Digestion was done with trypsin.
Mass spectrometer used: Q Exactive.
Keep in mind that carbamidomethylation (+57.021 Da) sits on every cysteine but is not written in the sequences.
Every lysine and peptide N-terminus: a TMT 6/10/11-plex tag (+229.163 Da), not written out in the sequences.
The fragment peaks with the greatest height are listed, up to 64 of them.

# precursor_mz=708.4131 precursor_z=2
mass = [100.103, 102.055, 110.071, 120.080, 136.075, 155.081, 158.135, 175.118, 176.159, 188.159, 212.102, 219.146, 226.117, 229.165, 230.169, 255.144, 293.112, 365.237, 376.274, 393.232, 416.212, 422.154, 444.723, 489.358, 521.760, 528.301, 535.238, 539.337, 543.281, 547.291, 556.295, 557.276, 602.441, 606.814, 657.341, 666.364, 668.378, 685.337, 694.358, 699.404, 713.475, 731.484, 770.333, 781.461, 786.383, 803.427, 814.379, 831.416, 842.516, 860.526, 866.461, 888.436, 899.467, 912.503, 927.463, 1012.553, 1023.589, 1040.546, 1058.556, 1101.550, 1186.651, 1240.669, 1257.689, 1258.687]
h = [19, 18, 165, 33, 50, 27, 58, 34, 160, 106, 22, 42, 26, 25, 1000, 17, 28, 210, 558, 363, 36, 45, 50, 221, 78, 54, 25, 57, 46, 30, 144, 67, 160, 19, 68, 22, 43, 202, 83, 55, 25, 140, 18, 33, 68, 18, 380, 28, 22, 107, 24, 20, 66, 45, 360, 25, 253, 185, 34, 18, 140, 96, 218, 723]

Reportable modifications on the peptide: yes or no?
No, there is none to report.

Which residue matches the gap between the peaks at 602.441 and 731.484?
Observed difference: 129.043. Matching residue: glutamate (E). Residue mass: 129.043.

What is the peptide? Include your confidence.
YYEELIK - high

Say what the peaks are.
immonium E (102.055); immonium Y (136.075); intact tag (230.169); int. YE (293.112); a1 (365.237); y1 (376.274); b1 (393.232); int. YEE (422.154); y2 (489.358); a2 (528.301); int. YEEL (535.238); b2 (556.295); y3 (602.441); a3 (657.341); b3 (685.337); precursor-H2O^2+ (699.404); y4-H2O (713.475); y4 (731.484); a4 (786.383); b4 (814.379); y5-H2O (842.516); y5 (860.526); a5 (899.467); b5 (927.463); a6 (1012.553); y6 (1023.589); b6 (1040.546)

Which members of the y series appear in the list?
y1, y2, y3, y4, y5 and y6.

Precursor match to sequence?
Compared with the calculated m/z (708.4130), the error amounts to +0.2 ppm.

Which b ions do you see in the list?
b1, b2, b3, b4, b5 and b6.